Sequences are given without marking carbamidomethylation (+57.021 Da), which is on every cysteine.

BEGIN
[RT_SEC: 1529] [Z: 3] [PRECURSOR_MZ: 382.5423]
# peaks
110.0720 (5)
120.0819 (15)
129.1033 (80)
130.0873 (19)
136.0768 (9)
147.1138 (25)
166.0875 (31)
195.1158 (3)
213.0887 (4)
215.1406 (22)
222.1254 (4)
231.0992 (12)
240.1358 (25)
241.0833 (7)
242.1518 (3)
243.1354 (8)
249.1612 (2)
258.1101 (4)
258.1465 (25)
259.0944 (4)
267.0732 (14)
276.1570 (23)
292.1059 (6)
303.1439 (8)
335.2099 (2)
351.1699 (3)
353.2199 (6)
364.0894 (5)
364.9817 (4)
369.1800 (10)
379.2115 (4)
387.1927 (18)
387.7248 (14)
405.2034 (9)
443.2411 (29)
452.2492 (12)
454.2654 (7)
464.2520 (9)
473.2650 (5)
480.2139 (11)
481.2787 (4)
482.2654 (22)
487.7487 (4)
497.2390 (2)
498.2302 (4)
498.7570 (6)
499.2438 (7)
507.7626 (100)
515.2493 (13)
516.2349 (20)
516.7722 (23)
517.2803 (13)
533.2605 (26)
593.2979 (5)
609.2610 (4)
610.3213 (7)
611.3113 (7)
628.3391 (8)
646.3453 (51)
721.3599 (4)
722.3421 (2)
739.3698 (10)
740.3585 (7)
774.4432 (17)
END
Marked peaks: y1 +K = 147.1138 | y2 +E = 276.1570 | y3 +E = 405.2034 | y4 +Q = 533.2605 | y5 +I = 646.3453 | y6 +K = 774.4432 | y6++ = 387.7248 | y7++ +E = 452.2492 | y8++ +E = 516.7722 | b2 +IE = 243.1354 | y1-H2O = 129.1033 | y1-NH3 = 130.0873 | y2-H2O = 258.1465 | y3-H2O = 387.1927 | y4-H2O = 515.2493 | y4-NH3 = 516.2349 | y5-H2O = 628.3391 | y6-NH3++ = 379.2115 | y7-H2O++ = 443.2411 | y8-H2O++ = 507.7626 | b4-H2O = 482.2654 | a2 = 215.1406 | internal EE-CO = 231.0992 | internal EE-H2O = 241.0833 | internal IQ = 242.1518 | internal QE = 258.1101 | internal EE = 259.0944
Best candidate: IEEKIQEEK
Reliability: 0.99
Also possible: nothing close
Matched intensity: 69%
Source protein: Dedicator of cytokinesis protein 5 (DOCK5, Q9H7D0)
Protein's organism: Homo sapiens
Order not fixed by the main ion series: none

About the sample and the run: The specimen is from Homo sapiens. Peptides were generated by digestion with trypsin. MS2 fragmentation method: HCD.